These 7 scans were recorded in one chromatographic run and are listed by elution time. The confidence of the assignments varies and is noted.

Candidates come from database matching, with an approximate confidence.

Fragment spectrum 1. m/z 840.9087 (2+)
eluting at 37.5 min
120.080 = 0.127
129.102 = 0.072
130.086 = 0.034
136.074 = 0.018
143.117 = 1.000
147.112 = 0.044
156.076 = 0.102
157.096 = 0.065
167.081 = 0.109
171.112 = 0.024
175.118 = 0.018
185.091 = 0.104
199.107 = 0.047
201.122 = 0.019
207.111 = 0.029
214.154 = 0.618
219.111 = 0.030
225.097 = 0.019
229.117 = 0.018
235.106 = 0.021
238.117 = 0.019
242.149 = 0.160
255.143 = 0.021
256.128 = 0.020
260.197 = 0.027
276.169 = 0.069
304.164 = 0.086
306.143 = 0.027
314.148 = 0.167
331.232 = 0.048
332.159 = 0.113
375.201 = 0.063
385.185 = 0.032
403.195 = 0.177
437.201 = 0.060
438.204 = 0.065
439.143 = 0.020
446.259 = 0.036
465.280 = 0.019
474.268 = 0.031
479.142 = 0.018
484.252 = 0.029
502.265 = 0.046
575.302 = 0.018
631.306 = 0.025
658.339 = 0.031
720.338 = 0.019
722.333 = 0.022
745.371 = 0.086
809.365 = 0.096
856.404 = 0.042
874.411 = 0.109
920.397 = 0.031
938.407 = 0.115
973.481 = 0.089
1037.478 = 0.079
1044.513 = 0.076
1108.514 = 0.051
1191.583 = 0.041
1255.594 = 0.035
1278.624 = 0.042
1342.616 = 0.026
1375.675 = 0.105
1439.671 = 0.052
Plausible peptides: {"(cam)-IAPSFAVESM(ox)EDALK": "85%"}
Formula: C73H117N17O26S | Mass error: -2.8 ppm | Bond coverage: 14 of 14 | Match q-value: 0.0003
Fragment matches:
120.080 = 0.127 imm(F)
129.102 = 0.072 y1-H2O
130.086 = 0.034 y1-NH3
136.074 = 0.018 n/a
143.117 = 1.000 a1
147.112 = 0.044 y1
156.076 = 0.102 n/a
157.096 = 0.065 internal-PS-CO
167.081 = 0.109 internal-PS-H2O
171.112 = 0.024 b1
175.118 = 0.018 n/a
185.091 = 0.104 internal-PS
199.107 = 0.047 n/a
201.122 = 0.019 internal-VE-CO
207.111 = 0.029 internal-SF-CO
214.154 = 0.618 a2
219.111 = 0.030 internal-FA
225.097 = 0.019 n/a
229.117 = 0.018 internal-VE
235.106 = 0.021 internal-SF
238.117 = 0.019 internal-APS-H2O
242.149 = 0.160 b2
255.143 = 0.021 n/a
256.128 = 0.020 internal-APS
260.197 = 0.027 y2
276.169 = 0.069 n/a
304.164 = 0.086 n/a
306.143 = 0.027 internal-SFA
314.148 = 0.167 internal-PSF-H2O
331.232 = 0.048 y3
332.159 = 0.113 internal-PSF
375.201 = 0.063 n/a
385.185 = 0.032 n/a
403.195 = 0.177 internal-APSF
437.201 = 0.060 n/a
438.204 = 0.065 n/a
439.143 = 0.020 n/a
446.259 = 0.036 y4
465.280 = 0.019 n/a
474.268 = 0.031 n/a
479.142 = 0.018 internal-SM(ox)ED
484.252 = 0.029 n/a
502.265 = 0.046 internal-PSFAV
575.302 = 0.018 y5
631.306 = 0.025 internal-PSFAVE
658.339 = 0.031 y6-CH4SO
720.338 = 0.019 y13(2+)
722.333 = 0.022 y6
745.371 = 0.086 y7-CH4SO
809.365 = 0.096 y7
856.404 = 0.042 n/a
874.411 = 0.109 y8-CH4SO
920.397 = 0.031 y8-H2O
938.407 = 0.115 y8
973.481 = 0.089 y9-CH4SO
1037.478 = 0.079 y9
1044.513 = 0.076 y10-CH4SO
1108.514 = 0.051 y10
1191.583 = 0.041 y11-CH4SO
1255.594 = 0.035 y11
1278.624 = 0.042 y12-CH4SO
1342.616 = 0.026 y12
1375.675 = 0.105 y13-CH4SO
1439.671 = 0.052 y13

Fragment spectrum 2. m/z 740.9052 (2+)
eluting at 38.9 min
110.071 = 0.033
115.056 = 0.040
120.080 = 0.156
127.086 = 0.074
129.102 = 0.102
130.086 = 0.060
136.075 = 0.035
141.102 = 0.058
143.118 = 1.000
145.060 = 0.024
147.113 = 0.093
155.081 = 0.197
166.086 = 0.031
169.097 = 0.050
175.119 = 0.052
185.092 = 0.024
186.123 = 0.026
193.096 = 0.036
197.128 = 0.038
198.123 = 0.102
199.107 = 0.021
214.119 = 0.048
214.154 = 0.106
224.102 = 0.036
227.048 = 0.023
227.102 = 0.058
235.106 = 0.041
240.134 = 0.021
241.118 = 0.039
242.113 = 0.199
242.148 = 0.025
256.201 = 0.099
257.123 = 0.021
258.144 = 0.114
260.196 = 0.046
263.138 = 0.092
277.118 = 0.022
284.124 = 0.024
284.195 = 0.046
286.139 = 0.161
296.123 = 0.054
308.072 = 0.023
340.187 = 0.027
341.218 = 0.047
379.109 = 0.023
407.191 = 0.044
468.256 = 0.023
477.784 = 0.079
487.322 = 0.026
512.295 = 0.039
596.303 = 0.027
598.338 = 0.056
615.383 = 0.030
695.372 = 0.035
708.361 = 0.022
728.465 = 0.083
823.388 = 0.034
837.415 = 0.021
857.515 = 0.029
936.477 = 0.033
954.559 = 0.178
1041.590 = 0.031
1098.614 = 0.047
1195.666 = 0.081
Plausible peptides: {"(cam)-LDPGSPELQQVLK": "70%"}
Fragment matches:
110.071 = 0.033 n/a
115.056 = 0.040 n/a
120.080 = 0.156 n/a
127.086 = 0.074 internal-PG-CO
129.102 = 0.102 y1-H2O
130.086 = 0.060 y1-NH3
136.075 = 0.035 n/a
141.102 = 0.058 n/a
143.118 = 1.000 a1
145.060 = 0.024 internal-GS
147.113 = 0.093 y1
155.081 = 0.197 internal-PG
166.086 = 0.031 n/a
169.097 = 0.050 n/a
175.119 = 0.052 n/a
185.092 = 0.024 internal-SP
186.123 = 0.026 n/a
193.096 = 0.036 n/a
197.128 = 0.038 n/a
198.123 = 0.102 n/a
199.107 = 0.021 internal-PE-CO
214.119 = 0.048 n/a
214.154 = 0.106 internal-LQ-CO
224.102 = 0.036 internal-PGS-H2O
227.048 = 0.023 n/a
227.102 = 0.058 internal-PE
235.106 = 0.041 n/a
240.134 = 0.021 n/a
241.118 = 0.039 n/a
242.113 = 0.199 internal-PGS
242.148 = 0.025 internal-LQ
256.201 = 0.099 n/a
257.123 = 0.021 internal-QQ
258.144 = 0.114 a2
260.196 = 0.046 y2
263.138 = 0.092 n/a
277.118 = 0.022 n/a
284.124 = 0.024 n/a
284.195 = 0.046 n/a
286.139 = 0.161 b2
296.123 = 0.054 n/a
308.072 = 0.023 n/a
340.187 = 0.027 internal-PEL
341.218 = 0.047 internal-QVL
379.109 = 0.023 n/a
407.191 = 0.044 n/a
468.256 = 0.023 n/a
477.784 = 0.079 y8(2+)
487.322 = 0.026 y4
512.295 = 0.039 y9-H2O(2+)
596.303 = 0.027 internal-PELQQ
598.338 = 0.056 y11(2+)
615.383 = 0.030 y5
695.372 = 0.035 internal-PELQQV
708.361 = 0.022 n/a
728.465 = 0.083 y6
823.388 = 0.034 n/a
837.415 = 0.021 n/a
857.515 = 0.029 y7
936.477 = 0.033 n/a
954.559 = 0.178 y8
1041.590 = 0.031 y9
1098.614 = 0.047 y10
1195.666 = 0.081 y11

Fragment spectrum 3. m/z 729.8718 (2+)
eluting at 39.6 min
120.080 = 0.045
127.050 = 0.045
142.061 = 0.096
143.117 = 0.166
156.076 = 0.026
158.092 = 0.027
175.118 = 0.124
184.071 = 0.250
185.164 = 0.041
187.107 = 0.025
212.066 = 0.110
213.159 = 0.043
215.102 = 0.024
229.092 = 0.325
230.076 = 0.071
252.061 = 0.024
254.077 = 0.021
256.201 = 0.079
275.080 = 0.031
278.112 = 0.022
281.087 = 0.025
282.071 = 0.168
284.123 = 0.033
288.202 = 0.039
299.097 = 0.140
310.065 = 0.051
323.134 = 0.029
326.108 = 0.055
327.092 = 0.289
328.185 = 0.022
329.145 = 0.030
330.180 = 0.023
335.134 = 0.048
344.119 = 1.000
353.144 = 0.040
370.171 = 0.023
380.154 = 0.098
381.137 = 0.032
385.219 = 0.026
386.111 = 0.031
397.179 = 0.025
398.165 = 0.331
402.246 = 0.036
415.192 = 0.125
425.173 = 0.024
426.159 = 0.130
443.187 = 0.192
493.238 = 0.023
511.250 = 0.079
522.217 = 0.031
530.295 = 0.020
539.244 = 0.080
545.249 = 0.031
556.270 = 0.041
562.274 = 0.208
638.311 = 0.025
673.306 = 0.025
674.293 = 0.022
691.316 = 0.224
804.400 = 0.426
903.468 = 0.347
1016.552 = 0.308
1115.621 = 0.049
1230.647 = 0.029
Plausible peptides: {"(cam)-GNDVLVIEC(cam)NLR": "40%"}
Fragment matches:
120.080 = 0.045 n/a
127.050 = 0.045 n/a
142.061 = 0.096 n/a
143.117 = 0.166 n/a
156.076 = 0.026 n/a
158.092 = 0.027 y1-NH3
175.118 = 0.124 y1
184.071 = 0.250 n/a
185.164 = 0.041 internal-VL-CO
187.107 = 0.025 internal-DV-CO
212.066 = 0.110 b2-NH3
213.159 = 0.043 internal-VL
215.102 = 0.024 internal-DV
229.092 = 0.325 b2
230.076 = 0.071 internal-ND
252.061 = 0.024 n/a
254.077 = 0.021 n/a
256.201 = 0.079 n/a
275.080 = 0.031 internal-C(cam)N
278.112 = 0.022 n/a
281.087 = 0.025 n/a
282.071 = 0.168 n/a
284.123 = 0.033 n/a
288.202 = 0.039 y2
299.097 = 0.140 n/a
310.065 = 0.051 n/a
323.134 = 0.029 n/a
326.108 = 0.055 b3-H2O
327.092 = 0.289 b3-NH3
328.185 = 0.022 internal-DVL
329.145 = 0.030 internal-NDV
330.180 = 0.023 n/a
335.134 = 0.048 n/a
344.119 = 1.000 b3
353.144 = 0.040 n/a
370.171 = 0.023 n/a
380.154 = 0.098 n/a
381.137 = 0.032 n/a
385.219 = 0.026 y3-NH3
386.111 = 0.031 n/a
397.179 = 0.025 n/a
398.165 = 0.331 n/a
402.246 = 0.036 y3
415.192 = 0.125 a4
425.173 = 0.024 b4-H2O
426.159 = 0.130 b4-NH3
443.187 = 0.192 b4
493.238 = 0.023 n/a
511.250 = 0.079 n/a
522.217 = 0.031 n/a
530.295 = 0.020 n/a
539.244 = 0.080 b5-NH3
545.249 = 0.031 y4-NH3
556.270 = 0.041 b5
562.274 = 0.208 y4
638.311 = 0.025 b6-NH3
673.306 = 0.025 y5-H2O
674.293 = 0.022 y5-NH3
691.316 = 0.224 y5
804.400 = 0.426 y6
903.468 = 0.347 y7
1016.552 = 0.308 y8
1115.621 = 0.049 y9
1230.647 = 0.029 y10

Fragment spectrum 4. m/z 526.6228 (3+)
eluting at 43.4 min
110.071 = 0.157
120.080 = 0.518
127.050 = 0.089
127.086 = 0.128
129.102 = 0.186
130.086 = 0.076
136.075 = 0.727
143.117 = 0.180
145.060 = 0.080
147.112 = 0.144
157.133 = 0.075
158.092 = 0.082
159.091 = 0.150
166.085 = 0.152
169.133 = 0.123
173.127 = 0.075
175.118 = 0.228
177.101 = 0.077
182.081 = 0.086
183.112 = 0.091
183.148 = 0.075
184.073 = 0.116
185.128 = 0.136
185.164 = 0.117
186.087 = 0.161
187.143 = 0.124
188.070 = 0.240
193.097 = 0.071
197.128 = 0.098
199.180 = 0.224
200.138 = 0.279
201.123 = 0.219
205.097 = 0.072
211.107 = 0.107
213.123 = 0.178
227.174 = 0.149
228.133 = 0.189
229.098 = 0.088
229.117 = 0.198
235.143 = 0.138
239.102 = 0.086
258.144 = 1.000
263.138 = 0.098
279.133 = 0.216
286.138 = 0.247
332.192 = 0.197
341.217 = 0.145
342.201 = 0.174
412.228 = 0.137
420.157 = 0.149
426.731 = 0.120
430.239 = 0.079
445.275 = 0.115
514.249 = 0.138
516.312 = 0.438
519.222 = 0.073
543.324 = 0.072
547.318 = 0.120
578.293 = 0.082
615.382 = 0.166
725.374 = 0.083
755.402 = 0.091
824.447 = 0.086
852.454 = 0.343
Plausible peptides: {"(cam)-DILDIVPTEIHQK": "40%", "DILD(cam)IVPTEIHQK": "25%"}
Fragment matches for the first candidate:
110.071 = 0.157 imm(H)
120.080 = 0.518 n/a
127.050 = 0.089 n/a
127.086 = 0.128 n/a
129.102 = 0.186 y1-H2O
130.086 = 0.076 y1-NH3
136.075 = 0.727 n/a
143.117 = 0.180 n/a
145.060 = 0.080 a1
147.112 = 0.144 y1
157.133 = 0.075 n/a
158.092 = 0.082 n/a
159.091 = 0.150 n/a
166.085 = 0.152 n/a
169.133 = 0.123 n/a
173.127 = 0.075 n/a
175.118 = 0.228 n/a
177.101 = 0.077 n/a
182.081 = 0.086 n/a
183.112 = 0.091 n/a
183.148 = 0.075 n/a
184.073 = 0.116 n/a
185.128 = 0.136 n/a
185.164 = 0.117 n/a
186.087 = 0.161 n/a
187.143 = 0.124 n/a
188.070 = 0.240 n/a
193.097 = 0.071 n/a
197.128 = 0.098 n/a
199.180 = 0.224 n/a
200.138 = 0.279 n/a
201.123 = 0.219 n/a
205.097 = 0.072 n/a
211.107 = 0.107 n/a
213.123 = 0.178 n/a
227.174 = 0.149 n/a
228.133 = 0.189 n/a
229.098 = 0.088 n/a
229.117 = 0.198 n/a
235.143 = 0.138 n/a
239.102 = 0.086 n/a
258.144 = 1.000 a2
263.138 = 0.098 n/a
279.133 = 0.216 n/a
286.138 = 0.247 b2
332.192 = 0.197 n/a
341.217 = 0.145 n/a
342.201 = 0.174 internal-ILD
412.228 = 0.137 y3
420.157 = 0.149 n/a
426.731 = 0.120 y7(2+)
430.239 = 0.079 n/a
445.275 = 0.115 n/a
514.249 = 0.138 b4
516.312 = 0.438 n/a
519.222 = 0.073 n/a
543.324 = 0.072 n/a
547.318 = 0.120 n/a
578.293 = 0.082 internal-PTEIH
615.382 = 0.166 n/a
725.374 = 0.083 n/a
755.402 = 0.091 y6
824.447 = 0.086 n/a
852.454 = 0.343 y7

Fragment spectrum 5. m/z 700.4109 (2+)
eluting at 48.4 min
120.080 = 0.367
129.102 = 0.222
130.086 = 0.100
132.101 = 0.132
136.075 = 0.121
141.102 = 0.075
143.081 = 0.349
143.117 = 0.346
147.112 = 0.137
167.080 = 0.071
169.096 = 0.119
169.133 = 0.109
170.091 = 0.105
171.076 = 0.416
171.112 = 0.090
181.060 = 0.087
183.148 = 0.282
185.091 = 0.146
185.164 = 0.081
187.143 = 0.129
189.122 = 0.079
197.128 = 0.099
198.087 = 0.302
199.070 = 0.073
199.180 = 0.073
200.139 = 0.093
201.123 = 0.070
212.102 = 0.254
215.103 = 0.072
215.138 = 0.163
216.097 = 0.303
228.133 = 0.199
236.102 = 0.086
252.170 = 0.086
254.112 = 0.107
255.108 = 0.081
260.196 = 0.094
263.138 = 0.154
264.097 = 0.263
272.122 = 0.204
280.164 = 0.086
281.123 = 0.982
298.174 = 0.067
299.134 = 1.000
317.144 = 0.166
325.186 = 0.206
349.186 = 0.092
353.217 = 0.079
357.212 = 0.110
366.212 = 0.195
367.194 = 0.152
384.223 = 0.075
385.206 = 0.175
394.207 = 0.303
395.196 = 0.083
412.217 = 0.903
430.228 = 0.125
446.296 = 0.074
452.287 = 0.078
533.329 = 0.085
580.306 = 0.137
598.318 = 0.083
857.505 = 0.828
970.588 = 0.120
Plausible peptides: {"(cam)-GTTLIPNLSSVLK": "70%"}
Fragment matches:
120.080 = 0.367 n/a
129.102 = 0.222 y1-H2O
130.086 = 0.100 y1-NH3
132.101 = 0.132 n/a
136.075 = 0.121 n/a
141.102 = 0.075 n/a
143.081 = 0.349 n/a
143.117 = 0.346 n/a
147.112 = 0.137 y1
167.080 = 0.071 n/a
169.096 = 0.119 n/a
169.133 = 0.109 n/a
170.091 = 0.105 n/a
171.076 = 0.416 n/a
171.112 = 0.090 n/a
181.060 = 0.087 n/a
183.148 = 0.282 n/a
185.091 = 0.146 n/a
185.164 = 0.081 n/a
187.143 = 0.129 n/a
189.122 = 0.079 n/a
197.128 = 0.099 n/a
198.087 = 0.302 b2-H2O
199.070 = 0.073 n/a
199.180 = 0.073 n/a
200.139 = 0.093 n/a
201.123 = 0.070 n/a
212.102 = 0.254 n/a
215.103 = 0.072 n/a
215.138 = 0.163 n/a
216.097 = 0.303 b2
228.133 = 0.199 n/a
236.102 = 0.086 n/a
252.170 = 0.086 n/a
254.112 = 0.107 n/a
255.108 = 0.081 n/a
260.196 = 0.094 y2
263.138 = 0.154 n/a
264.097 = 0.263 n/a
272.122 = 0.204 n/a
280.164 = 0.086 n/a
281.123 = 0.982 n/a
298.174 = 0.067 n/a
299.134 = 1.000 b3-H2O
317.144 = 0.166 b3
325.186 = 0.206 internal-IPN
349.186 = 0.092 n/a
353.217 = 0.079 n/a
357.212 = 0.110 n/a
366.212 = 0.195 n/a
367.194 = 0.152 n/a
384.223 = 0.075 n/a
385.206 = 0.175 n/a
394.207 = 0.303 n/a
395.196 = 0.083 n/a
412.217 = 0.903 b4-H2O
430.228 = 0.125 b4
446.296 = 0.074 y4
452.287 = 0.078 n/a
533.329 = 0.085 y5
580.306 = 0.137 n/a
598.318 = 0.083 internal-PNLSSV
857.505 = 0.828 y8
970.588 = 0.120 y9

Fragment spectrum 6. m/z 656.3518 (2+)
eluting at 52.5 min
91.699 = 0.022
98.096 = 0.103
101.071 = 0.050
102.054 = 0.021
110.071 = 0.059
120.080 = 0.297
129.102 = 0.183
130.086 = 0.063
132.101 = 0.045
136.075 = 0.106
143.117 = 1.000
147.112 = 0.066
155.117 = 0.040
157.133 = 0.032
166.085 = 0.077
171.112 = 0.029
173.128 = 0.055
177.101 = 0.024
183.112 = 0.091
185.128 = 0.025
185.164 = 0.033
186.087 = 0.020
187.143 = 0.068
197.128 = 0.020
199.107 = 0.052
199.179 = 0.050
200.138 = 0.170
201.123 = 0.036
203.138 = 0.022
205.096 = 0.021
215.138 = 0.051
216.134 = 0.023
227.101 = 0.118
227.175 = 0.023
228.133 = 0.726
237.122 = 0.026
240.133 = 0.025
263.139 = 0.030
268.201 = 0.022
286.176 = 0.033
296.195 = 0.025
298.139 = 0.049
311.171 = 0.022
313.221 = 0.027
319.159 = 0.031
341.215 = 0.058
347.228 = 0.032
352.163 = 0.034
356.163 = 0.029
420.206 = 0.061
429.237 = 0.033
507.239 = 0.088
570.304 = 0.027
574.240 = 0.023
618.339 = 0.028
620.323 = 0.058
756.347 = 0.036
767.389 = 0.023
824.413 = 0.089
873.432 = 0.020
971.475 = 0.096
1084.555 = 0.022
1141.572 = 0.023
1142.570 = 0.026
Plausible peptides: {"(cam)-LGIFGFLSTGDK": "90%"}
Formula: C61H94N14O18 | Mass error: +1.5 ppm | Bond coverage: 10 of 11 | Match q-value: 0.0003
Fragment matches:
91.699 = 0.022 n/a
98.096 = 0.103 n/a
101.071 = 0.050 n/a
102.054 = 0.021 n/a
110.071 = 0.059 n/a
120.080 = 0.297 imm(F)
129.102 = 0.183 y1-H2O
130.086 = 0.063 y1-NH3
132.101 = 0.045 n/a
136.075 = 0.106 n/a
143.117 = 1.000 a1
147.112 = 0.066 y1
155.117 = 0.040 n/a
157.133 = 0.032 n/a
166.085 = 0.077 n/a
171.112 = 0.029 b1
173.128 = 0.055 internal-LS-CO
177.101 = 0.024 internal-FG-CO
183.112 = 0.091 internal-LS-H2O
185.128 = 0.025 n/a
185.164 = 0.033 n/a
186.087 = 0.020 n/a
187.143 = 0.068 n/a
197.128 = 0.020 n/a
199.107 = 0.052 n/a
199.179 = 0.050 n/a
200.138 = 0.170 a2
201.123 = 0.036 internal-LS
203.138 = 0.022 n/a
205.096 = 0.021 internal-FG
215.138 = 0.051 n/a
216.134 = 0.023 n/a
227.101 = 0.118 n/a
227.175 = 0.023 n/a
228.133 = 0.726 b2
237.122 = 0.026 n/a
240.133 = 0.025 n/a
263.139 = 0.030 n/a
268.201 = 0.022 n/a
286.176 = 0.033 n/a
296.195 = 0.025 n/a
298.139 = 0.049 n/a
311.171 = 0.022 n/a
313.221 = 0.027 a3
319.159 = 0.031 y3
341.215 = 0.058 b3
347.228 = 0.032 n/a
352.163 = 0.034 internal-FGF
356.163 = 0.029 n/a
420.206 = 0.061 y4
429.237 = 0.033 n/a
507.239 = 0.088 y5
570.304 = 0.027 n/a
574.240 = 0.023 n/a
618.339 = 0.028 n/a
620.323 = 0.058 y6
756.347 = 0.036 n/a
767.389 = 0.023 y7
824.413 = 0.089 y8
873.432 = 0.020 n/a
971.475 = 0.096 y9
1084.555 = 0.022 y10
1141.572 = 0.023 y11
1142.570 = 0.026 y11 13C

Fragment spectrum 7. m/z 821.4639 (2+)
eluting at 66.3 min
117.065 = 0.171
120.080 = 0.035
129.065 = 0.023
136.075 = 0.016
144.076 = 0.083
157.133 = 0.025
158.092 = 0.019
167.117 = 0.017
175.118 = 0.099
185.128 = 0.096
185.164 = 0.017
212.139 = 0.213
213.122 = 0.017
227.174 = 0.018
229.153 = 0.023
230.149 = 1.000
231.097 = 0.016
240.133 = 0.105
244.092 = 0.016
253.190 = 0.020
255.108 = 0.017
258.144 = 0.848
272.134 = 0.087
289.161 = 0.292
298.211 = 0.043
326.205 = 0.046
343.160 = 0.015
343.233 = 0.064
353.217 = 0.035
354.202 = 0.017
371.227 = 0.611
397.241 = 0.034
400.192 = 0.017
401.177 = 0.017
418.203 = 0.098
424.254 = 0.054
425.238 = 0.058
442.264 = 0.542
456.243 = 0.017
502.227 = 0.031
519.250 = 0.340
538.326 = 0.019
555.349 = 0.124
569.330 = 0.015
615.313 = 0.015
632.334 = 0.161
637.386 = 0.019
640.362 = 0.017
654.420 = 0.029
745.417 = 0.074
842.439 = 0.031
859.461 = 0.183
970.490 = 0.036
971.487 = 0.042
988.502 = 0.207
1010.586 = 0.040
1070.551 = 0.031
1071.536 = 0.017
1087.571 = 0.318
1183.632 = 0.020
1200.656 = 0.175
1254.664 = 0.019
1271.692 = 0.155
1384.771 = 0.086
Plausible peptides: {"(cam)-SLLAIVENLLTENR": "60%"}
Fragment matches:
117.065 = 0.171 a1
120.080 = 0.035 n/a
129.065 = 0.023 n/a
136.075 = 0.016 n/a
144.076 = 0.083 n/a
157.133 = 0.025 internal-LA-CO
158.092 = 0.019 y1-NH3
167.117 = 0.017 n/a
175.118 = 0.099 y1
185.128 = 0.096 internal-LA
185.164 = 0.017 n/a
212.139 = 0.213 n/a
213.122 = 0.017 n/a
227.174 = 0.018 internal-LL
229.153 = 0.023 n/a
230.149 = 1.000 a2
231.097 = 0.016 internal-TE
240.133 = 0.105 b2-H2O
244.092 = 0.016 internal-EN
253.190 = 0.020 n/a
255.108 = 0.017 n/a
258.144 = 0.848 b2
272.134 = 0.087 y2-NH3
289.161 = 0.292 y2
298.211 = 0.043 internal-LLA
326.205 = 0.046 n/a
343.160 = 0.015 internal-VEN
343.233 = 0.064 a3
353.217 = 0.035 b3-H2O
354.202 = 0.017 n/a
371.227 = 0.611 b3
397.241 = 0.034 n/a
400.192 = 0.017 y3-H2O
401.177 = 0.017 y3-NH3
418.203 = 0.098 y3
424.254 = 0.054 b4-H2O
425.238 = 0.058 n/a
442.264 = 0.542 b4
456.243 = 0.017 internal-IVEN
502.227 = 0.031 y4-NH3
519.250 = 0.340 y4
538.326 = 0.019 n/a
555.349 = 0.124 b5
569.330 = 0.015 n/a
615.313 = 0.015 y5-NH3
632.334 = 0.161 y5
637.386 = 0.019 n/a
640.362 = 0.017 n/a
654.420 = 0.029 b6
745.417 = 0.074 y6
842.439 = 0.031 y7-NH3
859.461 = 0.183 y7
970.490 = 0.036 y8-H2O
971.487 = 0.042 y8-H2O 13C
988.502 = 0.207 y8
1010.586 = 0.040 b9
1070.551 = 0.031 y9-NH3
1071.536 = 0.017 n/a
1087.571 = 0.318 y9
1183.632 = 0.020 y10-NH3
1200.656 = 0.175 y10
1254.664 = 0.019 y11-NH3
1271.692 = 0.155 y11
1384.771 = 0.086 y12

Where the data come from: Proteins were digested with trypsin. The data were collected using HCD fragmentation.